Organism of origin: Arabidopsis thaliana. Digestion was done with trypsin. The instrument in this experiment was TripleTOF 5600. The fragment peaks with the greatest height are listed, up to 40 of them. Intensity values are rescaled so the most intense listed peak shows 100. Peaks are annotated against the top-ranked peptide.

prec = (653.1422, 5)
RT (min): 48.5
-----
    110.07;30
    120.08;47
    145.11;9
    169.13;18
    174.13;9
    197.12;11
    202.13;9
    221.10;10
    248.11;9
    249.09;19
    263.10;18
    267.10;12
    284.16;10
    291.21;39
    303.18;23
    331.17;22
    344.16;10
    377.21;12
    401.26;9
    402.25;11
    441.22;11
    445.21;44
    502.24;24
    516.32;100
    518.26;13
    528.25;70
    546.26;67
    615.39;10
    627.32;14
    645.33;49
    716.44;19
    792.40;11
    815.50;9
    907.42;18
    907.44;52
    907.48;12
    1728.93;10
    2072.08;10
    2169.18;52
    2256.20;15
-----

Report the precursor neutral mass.
(m/z − 1.00728) × 5 = 3260.675 Da.

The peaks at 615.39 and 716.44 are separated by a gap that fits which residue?
Spacing 101.05 -> threonine (T), residue mass 101.05.

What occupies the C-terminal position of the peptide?
It is lysine (K).

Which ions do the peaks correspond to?
110.07 [immonium H] | 120.08 [immonium F] | 202.13 [b(1)] | 263.10 [internal FD] | 284.16 [internal VSP] | 291.21 [y(1)] | 303.18 [a(2)] | 331.17 [b(2)] | 401.26 [y(2)-H2O] | 402.25 [y(2)-NH3] | 445.21 [b(3)] | 516.32 [y(3)] | 518.26 [a(4)] | 528.25 [b(4)-H2O] | 546.26 [b(4)] | 615.39 [y(4)] | 627.32 [b(5)-H2O] | 645.33 [b(5)] | 716.44 [y(5)] | 792.40 [b(6)] | 815.50 [y(6)] | 907.42 [b(7)] | 1728.93 [y(14)] | 2072.08 [y(17)] | 2169.18 [y(18)] | 2256.20 [y(19)]

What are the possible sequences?
[+144.1021]-GENTVFDVSPPVM[+15.9949]PVSVEHQHVTVPQK[+144.1021]
Match confidence: 98%

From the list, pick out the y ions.
y1, y3, y4, y5, y6, y14, y17, y18 and y19.

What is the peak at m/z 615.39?
m/z 615.39: y(4), the last 4 residues (VPQK), charge 1+.